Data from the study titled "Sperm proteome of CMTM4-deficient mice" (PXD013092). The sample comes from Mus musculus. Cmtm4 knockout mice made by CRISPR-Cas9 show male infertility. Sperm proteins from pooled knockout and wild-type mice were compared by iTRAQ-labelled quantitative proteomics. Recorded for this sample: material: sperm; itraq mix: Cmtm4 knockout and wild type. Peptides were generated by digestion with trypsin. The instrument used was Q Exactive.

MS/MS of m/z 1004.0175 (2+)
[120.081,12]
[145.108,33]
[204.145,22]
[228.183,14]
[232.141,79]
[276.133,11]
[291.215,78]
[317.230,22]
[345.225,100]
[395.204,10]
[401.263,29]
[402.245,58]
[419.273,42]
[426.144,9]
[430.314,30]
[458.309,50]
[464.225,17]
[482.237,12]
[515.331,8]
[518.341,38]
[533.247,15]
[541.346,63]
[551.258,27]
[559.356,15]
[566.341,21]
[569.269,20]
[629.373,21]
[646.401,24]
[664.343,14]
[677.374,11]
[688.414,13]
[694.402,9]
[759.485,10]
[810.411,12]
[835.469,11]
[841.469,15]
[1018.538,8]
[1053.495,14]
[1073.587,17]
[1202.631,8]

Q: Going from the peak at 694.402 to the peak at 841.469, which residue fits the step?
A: The residue mass of phenylalanine (F) is 147.068, which matches the gap of 147.067.

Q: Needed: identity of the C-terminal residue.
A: K (lysine).

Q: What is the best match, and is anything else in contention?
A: (itraq4)-SYSSLQQDIFQFQK(itraq4), probability 90%

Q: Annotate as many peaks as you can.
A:
291.22,y_1+ +K(itraq4)
419.27,y_2+ +Q
566.34,y_3+ +F
694.40,y_4+ +Q
841.47,y_5+ +F
232.14,b_1+ +(itraq4)-S
395.20,b_2+ +Y
482.24,b_3+ +S
569.27,b_4+ +S
810.41,b_6+ +LQ
1053.50,b_8+ +QD
401.26,y_2-H2O+
402.25,y_2-NH3+
677.37,y_4-NH3+
464.23,b_3-H2O+
551.26,b_4-H2O+
664.34,b_5-H2O+
204.15,a_1+
276.13,internal-FQ
120.08,imm F
145.11,intact tag

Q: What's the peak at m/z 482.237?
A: The peak at m/z 482.237 comes from b_3+, that is, the first 3 residues (SYS), charge 1+.

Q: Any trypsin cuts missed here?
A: No.

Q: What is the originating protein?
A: Golgi membrane protein 1 (Golm1, Q91XA2), residues 130 to 143.

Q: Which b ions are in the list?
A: b1, b2, b3, b4, b6 and b8.